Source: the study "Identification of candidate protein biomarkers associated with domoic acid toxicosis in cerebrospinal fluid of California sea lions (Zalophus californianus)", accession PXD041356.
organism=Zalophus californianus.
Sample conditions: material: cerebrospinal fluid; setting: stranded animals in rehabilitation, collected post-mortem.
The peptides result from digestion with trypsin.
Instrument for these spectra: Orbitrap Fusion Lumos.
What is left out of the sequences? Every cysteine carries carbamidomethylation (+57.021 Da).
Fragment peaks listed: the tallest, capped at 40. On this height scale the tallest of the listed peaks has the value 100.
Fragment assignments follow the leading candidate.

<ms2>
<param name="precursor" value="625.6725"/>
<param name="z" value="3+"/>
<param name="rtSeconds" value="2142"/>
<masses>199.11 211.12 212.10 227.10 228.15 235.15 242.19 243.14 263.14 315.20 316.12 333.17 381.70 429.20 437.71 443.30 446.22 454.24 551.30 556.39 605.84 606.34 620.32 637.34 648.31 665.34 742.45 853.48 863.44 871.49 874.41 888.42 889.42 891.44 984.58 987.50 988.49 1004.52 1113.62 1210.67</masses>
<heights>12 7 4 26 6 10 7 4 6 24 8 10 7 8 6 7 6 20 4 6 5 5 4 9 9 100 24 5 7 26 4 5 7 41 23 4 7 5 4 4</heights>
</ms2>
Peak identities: 315.20 = y3 +PAK | 443.30 = y4 +K | 556.39 = y5 +L | 742.45 = y7 +GE | 871.49 = y8 +E | 984.58 = y9 +I | 1113.62 = y10 +E | 1210.67 = y11 +P | 605.84 = y11^2 | 228.15 = b2 +AR | 454.24 = b4 +PE | 551.30 = b5 +P | 665.34 = b6 +N | 333.17 = b6^2 | 381.70 = b7^2 +P | 891.44 = b8 +E | 446.22 = b8^2 | 1004.52 = b9 +I | 853.48 = y8-H2O | 211.12 = b2-NH3 | 648.31 = b6-NH3 | 874.41 = b8-NH3 | 437.71 = b8-NH3^2 | 987.50 = b9-NH3 | 637.34 = a6 | 863.44 = a8 | 199.11 = int(PE-CO) | 212.10 = int(PN) | 227.10 = int(PE) | 242.19 = int(LK) | 243.14 = int(EI) | 316.12 = int(EGE) | 429.20 = int(EIEG) | 606.34 = y11^2 isotope
Sequences that fit:
#1 ARPEPNPEIEGELKPAK, almost certain
Molecular formula: C82H135N23O27
Matched intensity: 92%
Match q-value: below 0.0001
Source protein: NADH dehydrogenase [ubiquinone] 1 alpha subcomplex subunit 8 (NDUFA8, A0A6J2EMV5)
Organism: Zalophus californianus
Measured neutral mass: 1873.996 Da